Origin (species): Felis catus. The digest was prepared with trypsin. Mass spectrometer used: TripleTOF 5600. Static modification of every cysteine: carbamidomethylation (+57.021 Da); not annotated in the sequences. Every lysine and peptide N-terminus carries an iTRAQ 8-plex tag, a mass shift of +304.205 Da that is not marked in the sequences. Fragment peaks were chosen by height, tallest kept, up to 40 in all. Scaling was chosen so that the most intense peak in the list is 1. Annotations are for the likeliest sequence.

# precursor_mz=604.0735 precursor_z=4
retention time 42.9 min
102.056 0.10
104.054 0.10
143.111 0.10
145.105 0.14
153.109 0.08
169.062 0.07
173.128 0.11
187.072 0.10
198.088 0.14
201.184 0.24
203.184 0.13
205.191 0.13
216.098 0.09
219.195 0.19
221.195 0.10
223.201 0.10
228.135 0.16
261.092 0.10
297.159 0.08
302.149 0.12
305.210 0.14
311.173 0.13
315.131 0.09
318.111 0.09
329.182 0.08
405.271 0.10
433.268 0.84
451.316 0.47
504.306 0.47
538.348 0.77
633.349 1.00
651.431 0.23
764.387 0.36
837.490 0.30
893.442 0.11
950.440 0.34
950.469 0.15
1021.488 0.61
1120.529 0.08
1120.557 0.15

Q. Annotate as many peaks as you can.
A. 102.056: Imm-E; 104.054: Imm-M; 169.062: internal EG-H2O; 187.072: internal EG; 198.088: internal QS-H2O; 216.098: internal QS; 228.135: internal VQ; 261.092: internal EM; 305.210: cleaved tag; 311.173: internal QSI-H2O; 315.131: internal QGE; 318.111: internal MEG; 329.182: internal QSI; 405.271: a1; 433.268: b1; 451.316: y1; 504.306: b2; 538.348: y2; 633.349: b3; 651.431: y3; 764.387: b4; 837.490: y5; 1021.488: b7; 1120.557: b8

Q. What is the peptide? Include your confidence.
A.
#1 QAEMEGAVQSIQGELSK (confidence 0.99)

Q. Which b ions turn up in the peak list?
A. b1, b2, b3, b4, b7 and b8.